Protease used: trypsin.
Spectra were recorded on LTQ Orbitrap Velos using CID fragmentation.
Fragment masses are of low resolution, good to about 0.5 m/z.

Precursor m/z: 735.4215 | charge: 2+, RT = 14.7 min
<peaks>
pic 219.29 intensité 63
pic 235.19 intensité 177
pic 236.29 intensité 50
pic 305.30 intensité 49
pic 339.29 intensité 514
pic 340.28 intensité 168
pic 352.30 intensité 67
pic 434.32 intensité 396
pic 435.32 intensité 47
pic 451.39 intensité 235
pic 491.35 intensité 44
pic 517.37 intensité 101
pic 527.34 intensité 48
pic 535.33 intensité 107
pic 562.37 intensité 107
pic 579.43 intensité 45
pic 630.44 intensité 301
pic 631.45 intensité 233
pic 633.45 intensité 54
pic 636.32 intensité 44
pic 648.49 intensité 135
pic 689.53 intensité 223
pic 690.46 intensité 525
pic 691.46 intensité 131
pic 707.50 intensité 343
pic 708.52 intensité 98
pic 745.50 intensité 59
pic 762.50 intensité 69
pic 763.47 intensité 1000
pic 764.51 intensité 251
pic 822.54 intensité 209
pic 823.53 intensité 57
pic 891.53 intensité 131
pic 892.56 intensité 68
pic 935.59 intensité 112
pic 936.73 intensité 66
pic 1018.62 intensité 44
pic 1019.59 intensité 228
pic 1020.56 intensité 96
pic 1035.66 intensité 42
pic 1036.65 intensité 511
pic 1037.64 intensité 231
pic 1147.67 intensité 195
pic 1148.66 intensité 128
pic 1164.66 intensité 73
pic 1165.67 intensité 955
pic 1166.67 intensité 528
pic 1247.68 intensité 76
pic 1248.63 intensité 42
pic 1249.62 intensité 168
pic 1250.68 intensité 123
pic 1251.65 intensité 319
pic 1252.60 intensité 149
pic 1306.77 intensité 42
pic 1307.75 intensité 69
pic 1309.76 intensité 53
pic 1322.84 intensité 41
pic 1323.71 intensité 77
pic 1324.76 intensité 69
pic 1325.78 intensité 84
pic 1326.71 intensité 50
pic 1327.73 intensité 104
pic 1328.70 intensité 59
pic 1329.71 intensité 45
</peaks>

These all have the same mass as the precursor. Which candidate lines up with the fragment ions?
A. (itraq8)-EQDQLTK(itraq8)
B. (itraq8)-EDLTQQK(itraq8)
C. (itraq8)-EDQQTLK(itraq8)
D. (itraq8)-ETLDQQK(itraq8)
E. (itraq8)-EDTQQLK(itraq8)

The answer is D. Per candidate, the matched b and y ions number 5 for A, 8 for B, 4 for C, 12 for D and 4 for E.

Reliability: 0.99
Fragment annotation: 451.39 y1 +K(itraq8), 579.43 y2 +Q, 707.50 y3 +Q, 822.54 y4 +D, 935.59 y5 +L, 1036.65 y6 +T, 434.32 b1 +(itraq8)-E, 535.33 b2 +T, 648.49 b3 +L, 763.47 b4 +D, 891.53 b5 +Q, 1019.59 b6 +Q, 562.37 y2-NH3, 689.53 y3-H2O, 690.46 y3-NH3, 1018.62 y6-H2O, 517.37 b2-H2O, 630.44 b3-H2O, 745.50 b4-H2O, 435.32 b1 isotope, 691.46 y3-NH3 isotope, 708.52 y3 isotope, 764.51 b4 isotope, 823.53 y4 isotope, 892.56 b5 isotope, 936.73 y5 isotope, 1020.56 b6 isotope, 1037.64 y6 isotope